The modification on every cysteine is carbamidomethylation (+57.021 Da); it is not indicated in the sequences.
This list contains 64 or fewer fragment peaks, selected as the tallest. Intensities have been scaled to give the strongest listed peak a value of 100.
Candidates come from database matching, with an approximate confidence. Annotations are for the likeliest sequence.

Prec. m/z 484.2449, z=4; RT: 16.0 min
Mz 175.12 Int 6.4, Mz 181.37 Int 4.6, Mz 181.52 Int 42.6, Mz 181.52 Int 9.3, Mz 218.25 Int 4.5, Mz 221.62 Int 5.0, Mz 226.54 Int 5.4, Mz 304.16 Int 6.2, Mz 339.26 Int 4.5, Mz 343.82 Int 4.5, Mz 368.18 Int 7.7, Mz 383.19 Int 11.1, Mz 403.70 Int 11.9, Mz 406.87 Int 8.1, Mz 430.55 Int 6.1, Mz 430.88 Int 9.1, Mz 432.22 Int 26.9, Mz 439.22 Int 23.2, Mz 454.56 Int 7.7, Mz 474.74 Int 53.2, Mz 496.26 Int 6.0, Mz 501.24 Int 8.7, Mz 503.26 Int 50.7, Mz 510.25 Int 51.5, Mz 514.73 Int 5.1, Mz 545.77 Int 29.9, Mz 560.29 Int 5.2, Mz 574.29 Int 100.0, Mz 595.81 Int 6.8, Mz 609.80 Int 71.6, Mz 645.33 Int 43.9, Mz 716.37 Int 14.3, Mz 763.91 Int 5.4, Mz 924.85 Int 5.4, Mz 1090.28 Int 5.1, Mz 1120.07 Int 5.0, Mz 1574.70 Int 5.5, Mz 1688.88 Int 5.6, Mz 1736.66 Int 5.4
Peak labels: 175.12 = y1; 304.16 = y2; 368.18 = b7++; 383.19 = b13+++; 403.70 = b8++; 406.87 = b14+++; 430.55 = b15+++; 430.88 = b15+++ isotope; 432.22 = y3; 439.22 = b9++; 474.74 = b10++; 501.24 = b5; 503.26 = y4; 510.25 = b11++; 545.77 = b12++; 609.80 = b14++; 645.33 = y6; 716.37 = y7
Leading candidate: RGSAEPHAAAAAGAAAAAQER, probability 99%
Modified residues: none
Calculated mass: 1932.9514 Da
Mass error: -0.5 ppm
Matched intensity: 64%
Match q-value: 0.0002
Protein match: Methyltransferase type 11 domain-containing protein (CHLRE_08g362700v5, A0A2K3DGL3)
Protein's organism: Chlamydomonas reinhardtii
Measured neutral mass: 1932.950 Da

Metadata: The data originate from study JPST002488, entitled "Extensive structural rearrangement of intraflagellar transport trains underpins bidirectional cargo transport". Sampled organism(s): Chlamydomonas reinhardtii. Sample details: strain: CC-4422 (dhc1b-3, mt+); genotype: dhc1b-3 temperature-sensitive dynein-2 heavy chain mutant; material: cilia; treatment: 34 °C for 10 hours, in situ DSSO cross-linking; medium: Tris-acetate-phosphate (TAP); extract: DSSO cross-linked peptides, size exclusion chromatography fraction; fraction: SEC C4. Digestion of the proteins employed trypsin. MS used: Orbitrap Eclipse.